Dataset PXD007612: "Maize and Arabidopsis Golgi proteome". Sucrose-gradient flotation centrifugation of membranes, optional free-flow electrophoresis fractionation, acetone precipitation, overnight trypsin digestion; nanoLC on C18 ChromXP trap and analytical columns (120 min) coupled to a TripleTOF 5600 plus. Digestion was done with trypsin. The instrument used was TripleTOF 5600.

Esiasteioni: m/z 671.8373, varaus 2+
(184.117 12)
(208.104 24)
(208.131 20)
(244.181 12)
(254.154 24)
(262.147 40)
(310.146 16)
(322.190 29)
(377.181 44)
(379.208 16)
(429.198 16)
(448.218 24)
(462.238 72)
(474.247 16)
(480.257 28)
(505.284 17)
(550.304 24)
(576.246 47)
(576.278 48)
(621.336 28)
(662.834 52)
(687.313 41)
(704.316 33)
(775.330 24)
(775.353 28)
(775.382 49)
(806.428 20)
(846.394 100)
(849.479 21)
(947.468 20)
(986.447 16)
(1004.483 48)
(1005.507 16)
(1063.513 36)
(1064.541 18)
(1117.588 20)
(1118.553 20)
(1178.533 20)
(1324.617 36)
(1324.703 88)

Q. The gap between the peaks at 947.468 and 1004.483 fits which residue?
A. That is a gap of 57.015, so it matches glycine (G) (residue mass 57.021).

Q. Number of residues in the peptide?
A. Residues: 14.

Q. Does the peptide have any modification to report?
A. No modification to report.

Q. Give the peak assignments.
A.
262.147  y2 +DK
377.181  y3 +D
448.218  y4 +A
576.278  y6 +GA
704.316  y7 +Q
775.353  y8 +A
846.394  y9 +A
947.468  y10 +T
474.247  y10(2+)
1004.483  y11 +G
1117.588  y12 +I
687.313  y7-17
986.447  y11-18
208.104  b2-18
322.190  b3-17
379.208  b4-17
480.257  b5-17
550.304  b6-18
621.336  b7-18
806.428  b9-18
1063.513  b12-18
1064.541  b12-17
1178.533  b13-18
662.834  precursor-18(2+)

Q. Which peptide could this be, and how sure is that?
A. QPIGTAAQGAADDK - 99%

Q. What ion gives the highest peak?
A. It is y9 at m/z 846.394: the last 9 residues (AAQGAADDK), charge 1+.